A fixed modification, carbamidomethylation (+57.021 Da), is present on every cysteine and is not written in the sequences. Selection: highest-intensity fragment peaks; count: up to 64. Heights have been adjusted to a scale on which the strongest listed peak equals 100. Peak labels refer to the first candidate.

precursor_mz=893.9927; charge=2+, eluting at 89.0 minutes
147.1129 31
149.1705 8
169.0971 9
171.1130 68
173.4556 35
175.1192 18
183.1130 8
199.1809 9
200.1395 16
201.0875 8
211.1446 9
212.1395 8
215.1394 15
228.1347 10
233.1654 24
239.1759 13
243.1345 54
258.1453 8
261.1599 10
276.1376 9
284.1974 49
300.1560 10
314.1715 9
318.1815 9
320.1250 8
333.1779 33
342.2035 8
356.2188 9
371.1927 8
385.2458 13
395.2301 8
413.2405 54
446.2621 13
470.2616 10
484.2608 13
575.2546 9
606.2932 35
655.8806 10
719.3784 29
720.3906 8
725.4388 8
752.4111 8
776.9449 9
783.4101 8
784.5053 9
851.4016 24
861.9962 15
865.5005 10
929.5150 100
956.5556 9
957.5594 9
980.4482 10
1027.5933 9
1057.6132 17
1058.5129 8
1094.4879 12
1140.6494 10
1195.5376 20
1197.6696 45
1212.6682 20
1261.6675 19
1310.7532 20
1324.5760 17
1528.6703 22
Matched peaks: 147.1129 is y1, 333.1779 is y3, 446.2621 is y4, 606.2932 is y5, 719.3784 is y6, 929.5150 is y8, 1057.6132 is y9, 1261.6675 is y11, 171.1130 is b2, 284.1974 is b3, 413.2405 is b4, 258.1453 is y2-H2O, 1140.6494 is y10-CH4SO, 1197.6696 is y11-CH4SO, 1310.7532 is y12-CH4SO, 395.2301 is b4-H2O, 385.2458 is a4, 861.9962 is precursor-CH4SO++, 211.1446 is internal-PI, 215.1394 is internal-LE-CO, 243.1345 is internal-LE, 276.1376 is internal-M[+15.9949]K, 300.1560 is internal-EIG, 342.2035 is internal-VLE, 356.2188 is internal-LEI, 484.2608 is internal-PILC
First choice: AVLEIGM[+15.9949]KPILCIGEK
Certainty: very high, 99%
Formula: C79H139N19O23S2
Monoisotopic mass: 1785.9733 Da
Matched intensity: 60%
Bonds covered: 11 of 15
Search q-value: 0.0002
Protein's organism: Fusobacterium nucleatum
Observed mass: 1785.971 Da
Stretches of unproven order: A1-V2, G6-M7, P9-I10, G14-E15

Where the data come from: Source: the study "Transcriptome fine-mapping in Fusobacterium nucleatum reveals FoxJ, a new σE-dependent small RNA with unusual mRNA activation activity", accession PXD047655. The sample material stems from Fusobacterium nucleatum subsp. nucleatum ATCC 23726. Sample details: strain: ATCC 23726; material: cells; genome: NZ_CP028109.1. Digestion protease: trypsin. Run on Orbitrap Fusion, fragmented with HCD.